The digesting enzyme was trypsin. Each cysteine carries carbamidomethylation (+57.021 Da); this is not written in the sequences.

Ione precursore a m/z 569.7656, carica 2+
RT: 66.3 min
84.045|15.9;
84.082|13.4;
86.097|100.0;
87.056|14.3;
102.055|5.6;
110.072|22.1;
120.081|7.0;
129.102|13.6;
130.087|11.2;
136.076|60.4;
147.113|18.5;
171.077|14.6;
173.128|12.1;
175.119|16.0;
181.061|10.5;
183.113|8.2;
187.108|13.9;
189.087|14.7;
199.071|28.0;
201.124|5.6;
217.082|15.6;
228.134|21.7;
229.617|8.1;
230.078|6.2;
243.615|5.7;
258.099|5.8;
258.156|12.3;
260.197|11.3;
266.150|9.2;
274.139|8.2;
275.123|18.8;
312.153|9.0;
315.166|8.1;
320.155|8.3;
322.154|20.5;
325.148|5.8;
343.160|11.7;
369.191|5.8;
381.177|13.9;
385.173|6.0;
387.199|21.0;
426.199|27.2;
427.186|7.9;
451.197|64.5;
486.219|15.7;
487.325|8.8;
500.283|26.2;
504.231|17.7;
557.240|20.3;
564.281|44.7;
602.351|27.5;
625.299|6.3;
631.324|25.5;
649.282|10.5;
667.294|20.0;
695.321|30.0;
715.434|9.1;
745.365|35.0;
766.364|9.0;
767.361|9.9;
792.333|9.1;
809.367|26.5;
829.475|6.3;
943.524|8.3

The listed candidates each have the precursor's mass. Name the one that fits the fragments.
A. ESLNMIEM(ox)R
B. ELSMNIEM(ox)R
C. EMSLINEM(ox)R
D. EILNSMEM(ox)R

Option: A; peptide: ESLNMIEM(ox)R.

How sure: 99%
Matched peaks:
ion	m/z
imm. E-H2O	84.05
imm. L/I	86.10
imm. N	87.06
a1	102.06
y1	175.12
a2	189.09
b2-H2O	199.07
b2	217.08
y2-CH4SO	258.16
b3-H2O	312.15
int SLN	315.17
y2	322.15
y3-CH4SO	387.20
b4-H2O	426.20
b4-NH3	427.19
y3	451.20
y4-CH4SO	500.28
b5-H2O	557.24
y4	564.28
y5-CH4SO	631.32
y5	695.32
y6-CH4SO	745.37
y6-NH3	792.33
y6	809.37
Probably mixed in: HHQTYVDNLNNLIK/3 at m/z 570.30, with y1 147.11, y2 260.20, b2 275.12, y4 487.33, b4 504.23, b5 667.29, b6 766.36, y8 943.52